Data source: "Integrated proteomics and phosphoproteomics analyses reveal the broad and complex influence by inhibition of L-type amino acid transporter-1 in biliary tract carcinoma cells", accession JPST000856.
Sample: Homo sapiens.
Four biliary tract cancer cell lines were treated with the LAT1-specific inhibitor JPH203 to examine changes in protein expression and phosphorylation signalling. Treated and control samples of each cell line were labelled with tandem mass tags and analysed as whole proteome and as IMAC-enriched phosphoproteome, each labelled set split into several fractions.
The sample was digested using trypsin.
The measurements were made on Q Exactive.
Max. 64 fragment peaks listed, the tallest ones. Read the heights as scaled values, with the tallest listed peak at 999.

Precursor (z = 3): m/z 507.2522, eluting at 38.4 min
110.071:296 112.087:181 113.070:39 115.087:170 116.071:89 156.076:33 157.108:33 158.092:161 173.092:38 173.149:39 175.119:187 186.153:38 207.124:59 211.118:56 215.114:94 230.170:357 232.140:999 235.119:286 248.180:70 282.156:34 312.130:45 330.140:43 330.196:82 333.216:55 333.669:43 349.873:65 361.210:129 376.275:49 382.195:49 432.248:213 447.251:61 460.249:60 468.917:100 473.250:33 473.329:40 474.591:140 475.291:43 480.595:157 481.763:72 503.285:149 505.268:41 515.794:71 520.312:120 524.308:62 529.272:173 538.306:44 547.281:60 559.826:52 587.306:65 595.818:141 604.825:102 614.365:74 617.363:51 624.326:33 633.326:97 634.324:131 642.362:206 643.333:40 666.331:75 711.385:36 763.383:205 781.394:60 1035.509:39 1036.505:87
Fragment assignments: y1+ = 175.12 | y2+ = 232.14 | y4+ = 460.25 | b1+ = 361.21 | b2+ = 432.25 | b3+ = 503.29 | b4++ = 330.20 | b6++ = 447.25 | y1-H2O+ = 157.11 | y1-NH3+ = 158.09 | y2-NH3+ = 215.11 | y3-NH3+ = 330.14 | y5-H3PO4+ = 529.27 | y6-H3PO4+ = 666.33 | y6-H3PO4++ = 333.67 | y7-H3PO4+ = 763.38 | y7-H3PO4++ = 382.20 | b4-NH3+ = 642.36 | b7-H3PO4++ = 481.76 | b8-H3PO4++ = 538.31 | b9-H3PO4++ = 595.82 | b10-H3PO4++ = 624.33 | a1+ = 333.22 | a3+ = 475.29 | precursor-H3PO4+++ = 474.59 | internal PH-CO = 207.12 | internal PH = 235.12 | Imm-H = 110.07 | Imm-R-NH3 = 112.09 | cleaved tag = 230.17
Proposed peptide: (+229.16)-MAARPHS(+79.97)IDGR
Certainty: firm
Other candidates: none in contention
Modifications: a TMT 6/10/11-plex tag on the N-terminus and phosphorylation on S7
Precursor mass error: +1.2 ppm
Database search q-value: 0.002
Neutral mass: 1518.735 Da
Peptide ends: one end was not made by the enzyme